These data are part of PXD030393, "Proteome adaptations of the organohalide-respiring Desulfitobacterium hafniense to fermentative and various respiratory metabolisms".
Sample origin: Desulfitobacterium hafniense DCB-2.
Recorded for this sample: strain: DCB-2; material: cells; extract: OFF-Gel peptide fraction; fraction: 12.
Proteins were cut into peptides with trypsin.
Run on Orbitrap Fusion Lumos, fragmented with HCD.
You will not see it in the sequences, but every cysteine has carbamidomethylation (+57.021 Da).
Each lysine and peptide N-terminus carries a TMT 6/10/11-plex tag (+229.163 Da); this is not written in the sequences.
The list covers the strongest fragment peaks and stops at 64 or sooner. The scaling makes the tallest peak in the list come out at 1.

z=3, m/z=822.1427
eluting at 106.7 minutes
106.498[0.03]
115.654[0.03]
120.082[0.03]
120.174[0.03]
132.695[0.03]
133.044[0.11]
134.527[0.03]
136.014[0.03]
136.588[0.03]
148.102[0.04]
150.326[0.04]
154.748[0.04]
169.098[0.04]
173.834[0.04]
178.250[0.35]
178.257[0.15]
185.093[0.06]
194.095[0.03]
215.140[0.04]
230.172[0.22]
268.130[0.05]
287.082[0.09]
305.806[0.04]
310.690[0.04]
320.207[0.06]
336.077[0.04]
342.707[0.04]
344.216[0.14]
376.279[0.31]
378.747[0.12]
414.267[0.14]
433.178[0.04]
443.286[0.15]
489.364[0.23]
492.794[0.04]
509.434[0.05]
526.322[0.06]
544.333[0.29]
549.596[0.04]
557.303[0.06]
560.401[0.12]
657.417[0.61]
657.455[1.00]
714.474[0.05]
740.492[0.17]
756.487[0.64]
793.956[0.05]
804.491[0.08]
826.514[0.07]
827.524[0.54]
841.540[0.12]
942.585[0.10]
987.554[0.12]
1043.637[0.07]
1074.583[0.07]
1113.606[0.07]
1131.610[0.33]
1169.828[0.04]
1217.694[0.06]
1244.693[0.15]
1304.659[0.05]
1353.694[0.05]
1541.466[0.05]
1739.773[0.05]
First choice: NVTLVACSGLLTTTM[Oxidation]PALK (confident)
Theoretical neutral mass: 2463.3846 Da
Cleavages seen: 15 of 18
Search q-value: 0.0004
Measured neutral mass: 2463.406 Da
Order taken from the database: L11-T14
Peak assignments: {"133.044": "immonium C(cam)", "169.098": "int. PA", "215.140": "int. TL", "230.172": "tag ion", "344.216": "b1", "376.279": "y1", "443.286": "b2", "489.364": "y2", "526.322": "b3-H2O", "544.333": "b3", "560.401": "y3", "657.417": "b4", "657.455": "y4", "740.492": "y5-CH4SO", "756.487": "b5", "804.491": "y5", "827.524": "b6", "841.540": "y6-CH4SO", "942.585": "y7-CH4SO", "987.554": "b7", "1043.637": "y8-CH4SO", "1074.583": "b8", "1113.606": "b9-H2O", "1131.610": "b9", "1244.693": "b10"}